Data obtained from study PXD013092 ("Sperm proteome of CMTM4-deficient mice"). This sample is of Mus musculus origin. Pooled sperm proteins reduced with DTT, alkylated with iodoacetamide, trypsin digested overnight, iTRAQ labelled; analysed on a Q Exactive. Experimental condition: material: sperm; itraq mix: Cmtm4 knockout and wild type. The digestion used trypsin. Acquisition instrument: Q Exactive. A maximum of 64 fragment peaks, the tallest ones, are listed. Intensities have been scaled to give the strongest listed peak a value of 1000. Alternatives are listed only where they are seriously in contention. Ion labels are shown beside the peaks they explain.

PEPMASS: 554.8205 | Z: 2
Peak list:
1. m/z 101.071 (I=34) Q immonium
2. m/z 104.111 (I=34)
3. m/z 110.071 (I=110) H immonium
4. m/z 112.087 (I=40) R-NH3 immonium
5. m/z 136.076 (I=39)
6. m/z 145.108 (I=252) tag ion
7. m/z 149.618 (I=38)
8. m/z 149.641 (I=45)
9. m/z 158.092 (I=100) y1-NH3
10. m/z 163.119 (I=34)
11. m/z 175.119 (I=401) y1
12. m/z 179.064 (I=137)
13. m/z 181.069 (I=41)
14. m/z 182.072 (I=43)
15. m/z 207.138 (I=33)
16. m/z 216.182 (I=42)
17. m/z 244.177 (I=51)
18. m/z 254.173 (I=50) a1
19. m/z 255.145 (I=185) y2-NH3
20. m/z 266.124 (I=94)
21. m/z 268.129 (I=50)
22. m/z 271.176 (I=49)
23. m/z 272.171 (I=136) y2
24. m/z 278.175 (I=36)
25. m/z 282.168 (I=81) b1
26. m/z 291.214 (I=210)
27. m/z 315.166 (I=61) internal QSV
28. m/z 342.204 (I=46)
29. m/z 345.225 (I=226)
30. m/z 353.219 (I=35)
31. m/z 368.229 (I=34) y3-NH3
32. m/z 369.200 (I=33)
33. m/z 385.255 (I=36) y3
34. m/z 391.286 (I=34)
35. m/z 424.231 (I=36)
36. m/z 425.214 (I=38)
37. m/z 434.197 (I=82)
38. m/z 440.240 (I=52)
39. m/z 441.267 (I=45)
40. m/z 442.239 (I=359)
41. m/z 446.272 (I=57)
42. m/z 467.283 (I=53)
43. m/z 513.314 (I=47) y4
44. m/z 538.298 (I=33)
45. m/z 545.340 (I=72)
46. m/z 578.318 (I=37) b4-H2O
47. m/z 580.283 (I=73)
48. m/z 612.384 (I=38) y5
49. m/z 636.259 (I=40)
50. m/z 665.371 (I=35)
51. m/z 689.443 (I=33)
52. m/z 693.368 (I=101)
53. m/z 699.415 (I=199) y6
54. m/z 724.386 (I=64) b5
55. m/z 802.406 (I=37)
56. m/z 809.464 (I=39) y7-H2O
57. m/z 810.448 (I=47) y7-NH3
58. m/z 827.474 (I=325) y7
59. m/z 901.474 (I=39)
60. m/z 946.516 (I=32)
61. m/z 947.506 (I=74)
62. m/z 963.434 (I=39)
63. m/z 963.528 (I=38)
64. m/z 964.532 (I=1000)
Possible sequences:
* [iTRAQ4plex]-HQSVQLPR (0.99)
Mods: an iTRAQ 4-plex tag on the N-terminus | Theoretical neutral mass: 1107.6271 Da | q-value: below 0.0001 | Source protein: Polypyrimidine tract-binding protein 1 (Ptbp1, P17225) | Organism: Mus musculus | Observed mass: 1107.626 Da | Stretches of unproven order: none